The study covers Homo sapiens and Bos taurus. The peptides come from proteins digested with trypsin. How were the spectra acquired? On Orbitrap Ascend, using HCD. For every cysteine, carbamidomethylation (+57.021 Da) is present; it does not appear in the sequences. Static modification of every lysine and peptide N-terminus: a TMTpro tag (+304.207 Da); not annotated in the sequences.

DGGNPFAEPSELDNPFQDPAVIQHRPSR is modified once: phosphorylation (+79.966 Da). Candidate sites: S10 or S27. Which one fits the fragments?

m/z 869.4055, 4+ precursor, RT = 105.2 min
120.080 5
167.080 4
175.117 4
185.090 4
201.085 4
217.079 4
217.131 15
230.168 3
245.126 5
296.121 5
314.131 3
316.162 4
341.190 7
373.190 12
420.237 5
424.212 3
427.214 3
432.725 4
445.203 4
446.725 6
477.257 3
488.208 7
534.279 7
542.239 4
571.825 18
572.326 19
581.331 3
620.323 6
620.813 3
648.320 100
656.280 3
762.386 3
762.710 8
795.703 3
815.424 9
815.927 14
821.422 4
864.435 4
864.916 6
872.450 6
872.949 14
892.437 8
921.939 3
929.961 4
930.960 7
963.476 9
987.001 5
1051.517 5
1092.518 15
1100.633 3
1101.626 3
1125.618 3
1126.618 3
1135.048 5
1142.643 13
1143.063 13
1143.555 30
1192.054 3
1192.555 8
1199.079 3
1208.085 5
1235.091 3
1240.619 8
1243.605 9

S27 is the modified position, so the peptide reads DGGNPFAEPSELDNPFQDPAVIQHRPS(+79.97)R. Supporting ion data: y10 2+ at 620.813 and y10 at 1240.619. Fit: S27, not S10.

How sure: near certain
Fragment assignments:
y1 175.117
y10 1240.619
y10 2+ 620.813
y20 2+ 1192.054
b1 420.237
b2 477.257
b3 534.279
b4 648.320
b6 892.437
b7 963.476
b8 1092.518
y3-H3PO4 341.190
y10-H3PO4 1142.643
y10-H3PO4 2+ 571.825
y14-H3PO4 2+ 815.424
y15-H3PO4 2+ 872.450
y16-H3PO4 2+ 929.961
y20-H3PO4 2+ 1143.063
a4 620.323
int PS-H2O 167.080
int PS 185.090
int AE 201.085
int SE 217.079
int PF-CO 217.131
int PF 245.126
int EPS-H2O 296.121
int EPS 314.131
int PFA 316.162
int PSEL 427.214
int PFAE 445.203
int PFQD 488.208
int PSELD 542.239
int PSELDN 656.280
immonium F 120.080
y10-H3PO4 2+ isotope 572.326
y14-H3PO4 2+ isotope 815.927
y20-H3PO4 2+ isotope 1143.555
y20 2+ isotope 1192.555